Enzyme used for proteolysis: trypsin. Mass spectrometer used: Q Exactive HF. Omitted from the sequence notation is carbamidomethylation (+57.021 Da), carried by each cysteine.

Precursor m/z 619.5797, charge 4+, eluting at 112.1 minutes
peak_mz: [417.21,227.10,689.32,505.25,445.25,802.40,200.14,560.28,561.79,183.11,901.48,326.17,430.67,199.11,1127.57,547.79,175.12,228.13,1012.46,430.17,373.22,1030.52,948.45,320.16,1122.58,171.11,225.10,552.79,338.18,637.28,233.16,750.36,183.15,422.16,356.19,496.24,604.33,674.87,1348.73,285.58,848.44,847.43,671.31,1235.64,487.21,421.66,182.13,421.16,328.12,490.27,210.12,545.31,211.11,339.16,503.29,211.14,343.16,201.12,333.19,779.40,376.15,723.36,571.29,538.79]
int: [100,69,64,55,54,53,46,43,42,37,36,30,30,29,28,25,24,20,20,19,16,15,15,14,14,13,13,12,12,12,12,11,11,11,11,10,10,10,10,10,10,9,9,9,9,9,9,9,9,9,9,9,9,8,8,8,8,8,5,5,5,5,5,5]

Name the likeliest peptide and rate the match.
HSFTIHTGAGLIIPEVLEDGNVR
Posterior probability: 99%

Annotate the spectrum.
- 171.11: internal-GL
- 175.12: y1
- 183.15: internal-IP-28
- 199.11: internal-PE-28
- 211.14: internal-IP
- 225.10: b2
- 227.10: internal-PE
- 326.17: internal-PEV
- 445.25: y4
- 496.24: b10-18^2
- 505.25: b10^2
- 552.79: b11-18^2
- 560.28: y5
- 561.79: b11^2
- 671.31: y6-18
- 674.87: b13^2
- 689.32: y6
- 723.36: b6
- 802.40: y7
- 901.48: y8
- 1030.52: y9
- 1122.58: b11
- 1127.57: y10
- 1235.64: b12
- 1348.73: b13